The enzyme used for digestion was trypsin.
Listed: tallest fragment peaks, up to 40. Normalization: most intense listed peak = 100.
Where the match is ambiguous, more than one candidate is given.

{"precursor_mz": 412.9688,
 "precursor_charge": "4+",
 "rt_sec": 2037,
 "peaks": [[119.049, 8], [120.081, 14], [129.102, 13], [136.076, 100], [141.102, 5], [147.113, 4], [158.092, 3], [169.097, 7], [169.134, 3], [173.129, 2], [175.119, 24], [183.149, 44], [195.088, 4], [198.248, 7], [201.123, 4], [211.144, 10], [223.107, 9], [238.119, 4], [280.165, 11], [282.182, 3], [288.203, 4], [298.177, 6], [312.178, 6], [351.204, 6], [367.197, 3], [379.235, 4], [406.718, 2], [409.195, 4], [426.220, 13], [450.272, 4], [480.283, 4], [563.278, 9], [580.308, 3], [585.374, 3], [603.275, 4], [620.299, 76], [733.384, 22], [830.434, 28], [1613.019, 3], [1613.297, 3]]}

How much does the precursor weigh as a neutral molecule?
1647.846 Da, the result of (m/z minus 1.00728) times 4.

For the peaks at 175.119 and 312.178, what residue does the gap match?
For a gap of 137.059, the match is histidine (H), with residue mass 137.059.

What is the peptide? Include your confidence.
APLSVTSYPIGHNHR
Confidence: almost certain

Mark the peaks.
Y immonium	136.076
a2	141.102
y1-NH3	158.092
b2	169.097
internal LS-CO	173.129
y1	175.119
internal PL-CO	183.149
internal GH	195.088
internal LS	201.123
internal PL	211.144
internal PLS-H2O	280.165
b3	282.182
internal PLS	298.177
y2	312.178
b4-H2O	351.204
y6++	367.197
y3-NH3	409.195
y3	426.220
b5-H2O	450.272
y4	563.278
y5-NH3	603.275
y5	620.299
y6	733.384
y7	830.434

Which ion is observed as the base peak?
What appears at m/z 136.076 is Y immonium, namely the immonium ion of tyrosine.

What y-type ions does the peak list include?
y1, y2, y3, y4, y5, y6 and y7.